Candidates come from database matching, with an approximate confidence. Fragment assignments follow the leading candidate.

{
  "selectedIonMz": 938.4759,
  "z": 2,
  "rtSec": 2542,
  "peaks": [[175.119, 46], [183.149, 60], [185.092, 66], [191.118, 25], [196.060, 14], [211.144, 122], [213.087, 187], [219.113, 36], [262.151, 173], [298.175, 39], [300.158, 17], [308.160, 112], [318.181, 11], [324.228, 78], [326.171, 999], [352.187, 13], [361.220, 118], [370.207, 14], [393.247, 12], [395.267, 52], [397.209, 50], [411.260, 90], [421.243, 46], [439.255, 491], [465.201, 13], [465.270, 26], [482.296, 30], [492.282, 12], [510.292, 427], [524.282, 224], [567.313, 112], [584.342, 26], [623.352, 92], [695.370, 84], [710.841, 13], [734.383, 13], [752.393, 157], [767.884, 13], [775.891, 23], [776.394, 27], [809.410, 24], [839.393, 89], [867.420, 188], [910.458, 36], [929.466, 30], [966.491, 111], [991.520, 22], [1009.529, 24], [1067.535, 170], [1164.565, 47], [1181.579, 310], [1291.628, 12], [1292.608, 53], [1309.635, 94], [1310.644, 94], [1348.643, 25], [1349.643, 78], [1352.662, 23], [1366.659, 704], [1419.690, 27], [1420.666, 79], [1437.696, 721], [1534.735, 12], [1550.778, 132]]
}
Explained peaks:
- 175.119: y1 +R
- 262.151: y2 +S
- 361.220: y3 +V
- 524.282: y4 +Y
- 623.352: y5 +V
- 752.393: y6 +E
- 867.420: y7 +D
- 966.491: y8 +V
- 1067.535: y9 +T
- 1181.579: y10 +N
- 1309.635: y11 +Q
- 1366.659: y12 +G
- 1437.696: y13 +A
- 1550.778: y14 +L
- 775.891: y14^2
- 213.087: b2 +DP
- 326.171: b3 +L
- 439.255: b4 +L
- 510.292: b5 +A
- 567.313: b6 +G
- 695.370: b7 +Q
- 809.410: b8 +N
- 910.458: b9 +T
- 1009.529: b10 +V
- 1352.662: b13 +DEV
- 734.383: y6-18
- 1291.628: y11-18
- 1292.608: y11-17
- 1348.643: y12-18
- 1349.643: y12-17
- 1419.690: y13-18
- 1420.666: y13-17
- 710.841: y13-17^2
- 308.160: b3-18
- 421.243: b4-18
- 492.282: b5-18
- 991.520: b10-18
- 185.092: a2
- 298.175: a3
- 411.260: a4
- 482.296: a5
- 929.466: precursor-18^2
- 183.149: internal PL-28
- 211.144: internal PL
- 324.228: internal PLL
- 370.207: internal LAGQ
- 395.267: internal PLLA
- 776.394: y14^2+i
- 1310.644: y11+i
ID: DPLLAGQNTVDEVYVSR
Estimated probability: 99%
Modified residues: none; Chemical formula: C81H130N22O29; Precursor error: -0.1 ppm; Share of listed intensity explained: 94%; Cleavages seen: 15 of 16; Species: Homo sapiens; Measured neutral mass: 1874.937 Da; Residues the ladder does not order: D1-P2

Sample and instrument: The sample was obtained from Homo sapiens. For these spectra the fragmentation method was HCD.